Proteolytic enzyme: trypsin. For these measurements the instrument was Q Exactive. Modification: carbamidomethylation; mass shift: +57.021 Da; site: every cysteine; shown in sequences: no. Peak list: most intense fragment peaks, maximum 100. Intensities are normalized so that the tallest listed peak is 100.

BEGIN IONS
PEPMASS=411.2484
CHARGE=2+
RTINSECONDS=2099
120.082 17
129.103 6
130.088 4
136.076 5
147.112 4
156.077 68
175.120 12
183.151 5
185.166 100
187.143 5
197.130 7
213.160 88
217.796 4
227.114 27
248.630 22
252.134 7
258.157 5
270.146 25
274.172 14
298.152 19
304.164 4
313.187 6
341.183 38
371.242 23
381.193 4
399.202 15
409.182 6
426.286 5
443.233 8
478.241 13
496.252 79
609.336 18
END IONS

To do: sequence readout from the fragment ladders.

The precursor has m/z 411.2484 and charge 2+, which gives a neutral mass of 820.482 Da.

Start at 19.018 (water plus a proton) and follow the y series from the C-terminus:
y1 156.077: +137.059 = H
y2 227.114: +71.037 = A
y3 298.152: +71.038 = A
y4 399.202: +101.050 = T
y5 496.252: +97.050 = P
y6 609.336: +113.084 = L/I
From: last y ion; to: whole peptide (MH+); difference: 212.15 = a gap consistent with L/I + V

The steps fix {212.15}LPTAAH, where a mass stands for residues that they leave open. Any L could be I.

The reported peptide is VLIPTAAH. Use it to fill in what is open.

VL weighs 212.152, for the gap of 212.15.
The whole peptide comes to 820.481 Da, against 820.482 measured.

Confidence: 0.99
Annotated peaks:
y1: 156.077
a2: 185.166
b2: 213.160
y2: 227.114
y5²⁺: 248.630
int(PTA-H2O): 252.134
int(PTA): 270.146
y3: 298.152
int(PTAA): 341.183
y4-H2O: 381.193
y4: 399.202
y5-H2O: 478.241
y5: 496.252
y6: 609.336